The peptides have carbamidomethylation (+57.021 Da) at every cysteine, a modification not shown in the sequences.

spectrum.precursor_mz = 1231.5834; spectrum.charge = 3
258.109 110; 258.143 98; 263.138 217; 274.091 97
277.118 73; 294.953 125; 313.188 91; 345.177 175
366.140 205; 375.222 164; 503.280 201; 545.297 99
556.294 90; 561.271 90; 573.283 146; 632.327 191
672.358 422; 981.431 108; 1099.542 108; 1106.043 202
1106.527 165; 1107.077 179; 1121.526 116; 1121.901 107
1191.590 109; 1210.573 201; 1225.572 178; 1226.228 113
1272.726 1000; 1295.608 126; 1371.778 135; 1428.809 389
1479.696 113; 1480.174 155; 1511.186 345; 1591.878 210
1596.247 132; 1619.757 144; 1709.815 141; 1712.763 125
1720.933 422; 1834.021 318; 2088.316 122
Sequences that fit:
1) SKEDLVSQGFTEFTIEDFHNTFM(ox)DLIEQVEK, 0.60
What each peak is: 375.222 y3 | 503.280 y4 | 632.327 y5 | 1619.757 y13 | 1511.186 y25++ | 345.177 b3 | 573.283 b5 | 672.358 b6 | 258.143 y2-H2O | 1225.572 precursor-H2O+++

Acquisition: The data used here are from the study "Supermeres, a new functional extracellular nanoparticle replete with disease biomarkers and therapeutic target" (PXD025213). In terms of species, the sample is from Homo sapiens. The proteins had been digested by trypsin. Recorded with HCD fragmentation (instrument: Q Exactive Plus).